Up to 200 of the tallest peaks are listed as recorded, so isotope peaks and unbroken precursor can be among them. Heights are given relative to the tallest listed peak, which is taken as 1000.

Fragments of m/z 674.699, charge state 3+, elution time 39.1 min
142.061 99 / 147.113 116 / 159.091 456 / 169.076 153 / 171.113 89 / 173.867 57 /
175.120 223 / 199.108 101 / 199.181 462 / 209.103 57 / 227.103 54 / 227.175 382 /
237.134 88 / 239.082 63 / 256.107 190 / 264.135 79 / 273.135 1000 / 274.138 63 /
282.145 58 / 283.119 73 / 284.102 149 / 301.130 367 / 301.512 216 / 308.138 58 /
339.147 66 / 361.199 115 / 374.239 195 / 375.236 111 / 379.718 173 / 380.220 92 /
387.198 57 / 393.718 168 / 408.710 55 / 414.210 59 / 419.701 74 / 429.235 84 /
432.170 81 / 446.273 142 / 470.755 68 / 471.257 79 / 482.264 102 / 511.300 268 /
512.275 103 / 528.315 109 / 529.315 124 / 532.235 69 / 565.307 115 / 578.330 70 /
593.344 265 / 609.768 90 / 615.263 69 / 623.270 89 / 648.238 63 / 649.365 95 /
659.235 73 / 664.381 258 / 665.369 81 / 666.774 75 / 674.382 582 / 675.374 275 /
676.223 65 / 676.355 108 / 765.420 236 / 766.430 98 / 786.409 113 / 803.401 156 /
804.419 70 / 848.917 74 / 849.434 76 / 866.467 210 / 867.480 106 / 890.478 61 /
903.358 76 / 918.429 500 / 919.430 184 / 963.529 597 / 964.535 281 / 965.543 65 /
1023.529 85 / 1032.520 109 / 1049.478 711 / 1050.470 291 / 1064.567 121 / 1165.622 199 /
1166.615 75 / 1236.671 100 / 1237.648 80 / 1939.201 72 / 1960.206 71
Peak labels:
175.120  y1 +R
375.236  y3 +LS
446.273  y4 +A
593.344  y5 +F
664.381  y6 +A
765.420  y7 +T
866.467  y8 +T
963.529  y9 +P
482.264  y9 2+
1064.567  y10 +T
1165.622  y11 +T
1236.671  y12 +A
848.917  y16 2+
227.175  b2 +IL
578.330  b5 +VHD
649.365  b6 +A
393.718  b7 2+ +H
429.235  b8 2+ +A
849.434  y8-NH3
470.755  b9-H2O 2+
199.181  a2
274.138  int. ATT
471.257  b9-H2O 2+ 13C
766.430  y7 13C
964.535  y9 13C
965.543  y9 13C2
Candidate peptides:
#1 ILVHDAHATTPTTAFALSR (near certain, 99%)
Intensity explained: 33%
Backbone bonds with an ion: 15 of 18
Observed mass: 2021.075 Da
Order taken from the database: H4-D5, L17-S18

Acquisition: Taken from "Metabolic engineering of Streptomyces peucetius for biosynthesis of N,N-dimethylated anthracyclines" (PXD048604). The sample was taken from Streptomyces peucetius subsp. caesius. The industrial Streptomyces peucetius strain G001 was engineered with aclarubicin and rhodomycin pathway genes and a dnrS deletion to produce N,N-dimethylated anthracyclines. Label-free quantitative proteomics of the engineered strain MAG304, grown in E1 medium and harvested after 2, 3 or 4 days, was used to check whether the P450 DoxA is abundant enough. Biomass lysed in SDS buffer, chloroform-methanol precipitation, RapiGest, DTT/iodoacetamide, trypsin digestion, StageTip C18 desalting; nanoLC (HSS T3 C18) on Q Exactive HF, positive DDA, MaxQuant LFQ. Proteins were subjected to digestion with trypsin. Acquired on Q Exactive HF with HCD.